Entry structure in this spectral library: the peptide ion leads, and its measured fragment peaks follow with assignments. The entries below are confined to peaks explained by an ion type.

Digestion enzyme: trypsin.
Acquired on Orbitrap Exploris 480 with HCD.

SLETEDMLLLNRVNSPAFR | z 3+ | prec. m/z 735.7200
[102.056,139] (imm E),
[104.054,109] (imm M),
[120.082,368] (imm F),
[173.130,1000] (a2),
[175.120,218] (y1),
[201.125,526] (b2),
[431.220,82] (b4),
[587.331,158] (y10++),
[643.873,189] (y11++),
[700.415,151] (y12++),
[765.936,108] (y13++),
[887.972,136] (y15++),
[938.500,274] (y16++),
[1003.013,210] (y17++)
Est. probability: 99%